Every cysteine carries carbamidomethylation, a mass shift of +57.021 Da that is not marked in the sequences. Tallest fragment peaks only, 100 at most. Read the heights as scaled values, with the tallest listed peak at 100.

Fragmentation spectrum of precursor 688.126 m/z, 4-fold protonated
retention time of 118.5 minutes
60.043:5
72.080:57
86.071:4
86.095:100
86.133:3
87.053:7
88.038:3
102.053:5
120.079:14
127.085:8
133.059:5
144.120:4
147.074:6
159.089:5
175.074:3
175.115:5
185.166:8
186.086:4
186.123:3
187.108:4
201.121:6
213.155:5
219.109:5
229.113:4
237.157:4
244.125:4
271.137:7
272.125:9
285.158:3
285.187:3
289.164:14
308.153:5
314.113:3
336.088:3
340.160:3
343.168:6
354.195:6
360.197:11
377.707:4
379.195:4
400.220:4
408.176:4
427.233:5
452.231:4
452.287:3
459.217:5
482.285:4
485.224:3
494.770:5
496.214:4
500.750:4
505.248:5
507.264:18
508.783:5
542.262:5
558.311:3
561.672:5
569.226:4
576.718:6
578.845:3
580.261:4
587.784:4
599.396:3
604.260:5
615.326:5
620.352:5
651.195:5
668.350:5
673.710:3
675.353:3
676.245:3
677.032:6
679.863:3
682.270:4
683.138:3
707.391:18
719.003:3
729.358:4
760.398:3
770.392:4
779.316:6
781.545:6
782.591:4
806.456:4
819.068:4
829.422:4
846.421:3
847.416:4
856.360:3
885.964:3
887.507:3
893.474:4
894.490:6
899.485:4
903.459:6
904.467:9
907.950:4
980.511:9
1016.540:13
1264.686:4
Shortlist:
- VLDKFDQGIVDGVVNGISSVSLFAGGR (0.99)
Modified residues: none; Chemical formula: C122H197N33O39; Calculated mass: 2748.4446 Da; Matched intensity: 51%; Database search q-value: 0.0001; Source protein: NADH dehydrogenase, subunit L (Ubiquinone) (nuoL, I3R392); Location: 617-643; Precursor neutral mass: 2748.475 Da; Order not fixed by the main ion series: V1-Q7, D11-V14, N15-I17, G25-R27
Fragment assignments:
  289.164 y3
  360.197 y4
  507.264 y5
  620.352 y6
  707.391 y7
  354.195 y7^2+
  806.456 y8
  893.474 y9
  980.511 y10
  1264.686 y13
  846.421 b7
  903.459 b8
  452.231 b8^2+
  1016.540 b9
  508.783 b9^2+
  558.311 b10^2+
  343.168 y4-NH3
  829.422 b7-NH3
  185.166 a2
  186.086 internal-QG
  187.108 internal-SV
  272.125 internal-VDG
  285.158 internal-NGI
  72.080 immonium V
  86.095 immonium L/I
  120.079 immonium F

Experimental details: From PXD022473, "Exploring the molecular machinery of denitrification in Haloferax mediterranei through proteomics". The specimen is from Haloferax mediterranei ATCC 33500. Sample conditions: strain: R-4 (ATCC 33500); material: membrane fraction (detergent micelles); genotype: wild type; treatment: anaerobic with 50 mM nitrate (denitrifying); time: 6 days anaerobic incubation; medium: 20% salt water with 0.5% yeast extract; extract: Triton X-100 solubilised membrane proteins; method: reversed-phase peptide LC, positive ESI QTOF, Auto MS/MS. Peptides were generated by digestion with trypsin. Peptides were fragmented with CID.